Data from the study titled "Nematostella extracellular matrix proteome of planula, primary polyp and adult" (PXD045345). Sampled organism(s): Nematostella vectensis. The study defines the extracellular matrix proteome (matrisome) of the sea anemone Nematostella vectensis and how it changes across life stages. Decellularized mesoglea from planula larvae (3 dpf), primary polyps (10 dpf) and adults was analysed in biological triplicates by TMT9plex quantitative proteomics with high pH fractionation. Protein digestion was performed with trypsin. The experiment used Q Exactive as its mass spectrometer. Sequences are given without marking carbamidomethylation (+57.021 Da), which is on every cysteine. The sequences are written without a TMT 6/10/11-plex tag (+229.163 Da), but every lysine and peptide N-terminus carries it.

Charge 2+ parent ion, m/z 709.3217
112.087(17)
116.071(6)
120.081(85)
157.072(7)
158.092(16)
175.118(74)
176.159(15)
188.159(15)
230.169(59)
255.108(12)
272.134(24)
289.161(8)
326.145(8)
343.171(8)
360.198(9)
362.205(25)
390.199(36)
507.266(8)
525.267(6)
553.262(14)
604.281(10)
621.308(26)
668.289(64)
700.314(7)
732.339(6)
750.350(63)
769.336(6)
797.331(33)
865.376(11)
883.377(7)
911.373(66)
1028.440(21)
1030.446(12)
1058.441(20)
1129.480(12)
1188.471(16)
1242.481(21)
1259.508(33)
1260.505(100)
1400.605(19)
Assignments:
y1 +R	175.118
y2 +N	289.161
y3 +A	360.198
y4 +F	507.266
y5 +N	621.308
y6 +E	750.350
y7 +D	865.376
y8 +Y	1028.440
b1 +C	390.199
b2 +Y	553.262
b3 +D	668.289
b4 +E	797.331
b5 +N	911.373
b6 +F	1058.441
b7 +A	1129.480
y1-NH3	158.092
y2-NH3	272.134
y3-NH3	343.171
y5-NH3	604.281
y6-H2O	732.339
a1	362.205
a2	525.267
a4	769.336
a5	883.377
a6	1030.446
precursor-H2O 2+	700.314
R-NH3 immonium	112.087
F immonium	120.081
whole tag	230.169
Rank 1: CYDENFANR
Probability correct: 0.99
Lower-ranked matches: none
PTMs: only the fixed ones; Molecular formula: C57[13C]4H89N16[15N]O20S; Bonds covered: 8 of 8